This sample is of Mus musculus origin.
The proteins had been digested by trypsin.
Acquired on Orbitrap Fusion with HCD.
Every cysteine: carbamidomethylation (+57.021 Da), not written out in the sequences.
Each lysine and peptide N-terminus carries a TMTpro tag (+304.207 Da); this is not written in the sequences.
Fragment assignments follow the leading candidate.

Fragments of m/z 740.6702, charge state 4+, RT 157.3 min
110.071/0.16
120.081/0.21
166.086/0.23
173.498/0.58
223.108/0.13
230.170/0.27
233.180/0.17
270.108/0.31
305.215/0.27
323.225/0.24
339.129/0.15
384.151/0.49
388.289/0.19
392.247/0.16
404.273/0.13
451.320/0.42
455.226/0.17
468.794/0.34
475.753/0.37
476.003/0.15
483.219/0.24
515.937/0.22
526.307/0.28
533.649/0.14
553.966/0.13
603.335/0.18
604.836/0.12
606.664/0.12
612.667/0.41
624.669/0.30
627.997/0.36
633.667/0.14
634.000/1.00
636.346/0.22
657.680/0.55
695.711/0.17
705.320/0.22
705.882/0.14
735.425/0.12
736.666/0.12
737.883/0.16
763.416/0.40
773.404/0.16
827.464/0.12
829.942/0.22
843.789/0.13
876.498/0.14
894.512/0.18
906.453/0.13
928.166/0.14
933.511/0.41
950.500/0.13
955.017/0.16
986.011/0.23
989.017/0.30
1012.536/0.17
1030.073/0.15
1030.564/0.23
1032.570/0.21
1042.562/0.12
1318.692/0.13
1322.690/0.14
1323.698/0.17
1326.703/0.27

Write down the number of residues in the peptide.
Length: 17 residues.

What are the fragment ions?
- 451.320: y1 +K
- 404.273: y4^2 +SLR
- 468.794: y5^2 +E
- 526.307: y6^2 +D
- 533.649: y8^3 +KD
- 392.247: b1 +S
- 763.416: b4 +IQ[Deamidated]E
- 876.498: b5 +I
- 955.017: b11^2
- 1012.536: b12^2 +D
- 735.425: a4
- 305.215: whole tag

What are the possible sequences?
SIQ[Deamidated]EIQELDKDDESLRK 95%

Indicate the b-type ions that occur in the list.
b1, b4, b5, b11 and b12.